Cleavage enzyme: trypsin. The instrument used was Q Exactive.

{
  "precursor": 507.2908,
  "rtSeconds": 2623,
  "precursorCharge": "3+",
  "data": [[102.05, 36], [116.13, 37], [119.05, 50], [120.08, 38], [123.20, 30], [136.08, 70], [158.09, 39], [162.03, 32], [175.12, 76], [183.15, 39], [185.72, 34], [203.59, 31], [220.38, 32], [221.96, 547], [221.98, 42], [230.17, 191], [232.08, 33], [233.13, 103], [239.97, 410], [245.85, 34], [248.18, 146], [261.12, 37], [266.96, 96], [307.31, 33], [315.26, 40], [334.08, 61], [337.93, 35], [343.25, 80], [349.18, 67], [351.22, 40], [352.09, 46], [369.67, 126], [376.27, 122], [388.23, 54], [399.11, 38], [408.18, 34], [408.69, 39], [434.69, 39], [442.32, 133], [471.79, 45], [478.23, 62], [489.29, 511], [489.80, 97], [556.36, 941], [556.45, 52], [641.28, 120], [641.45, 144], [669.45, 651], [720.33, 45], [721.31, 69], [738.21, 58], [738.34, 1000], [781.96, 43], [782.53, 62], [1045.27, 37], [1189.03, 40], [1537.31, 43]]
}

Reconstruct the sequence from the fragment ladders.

The 3+ precursor at m/z 507.2908 corresponds to a neutral mass of 1518.851 Da.

The y series is read from the C-terminus and starts from water plus a proton (19.018):
y1 175.12: +156.10 = R
y3 349.18: +174.06 = a gap consistent with S + S
y4 478.23: +129.05 = E
y5 641.28: +163.05 = Y
y6 738.34: +97.06 = P
Beyond the last y ion, up to the whole peptide (MH+): 781.52 = an open gap

b ladder as read from the N-terminus, with a proton (1.007) as the base:
b1 343.25: +342.24 = L/I with the terminal +229.16
b2 442.32: +99.07 = V
b3 556.36: +114.04 = N
b4 669.45: +113.09 = L/I
b5 782.53: +113.08 = L/I

That gives (+229.16)-LVNLLPYE[gap 174.06]R; these steps do not settle the rest. I and L are not distinguished.

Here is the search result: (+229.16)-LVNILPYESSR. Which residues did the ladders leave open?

The gap of 174.06 is SS, calculated 174.064.
Total: 1518.861 Da calculated, 1518.851 Da from the precursor.

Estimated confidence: 99%
Identified fragments: [(175.12, "y1"), (349.18, "y3"), (478.23, "y4"), (641.28, "y5"), (738.34, "y6"), (369.67, "y6++"), (343.25, "b1"), (442.32, "b2"), (556.36, "b3"), (669.45, "b4"), (782.53, "b5"), (158.09, "y1-NH3"), (720.33, "y6-H2O"), (721.31, "y6-NH3"), (315.26, "a1"), (641.45, "a4"), (233.13, "int PY-CO"), (261.12, "int PY"), (102.05, "imm(E)"), (136.08, "imm(Y)"), (230.17, "cleaved tag")]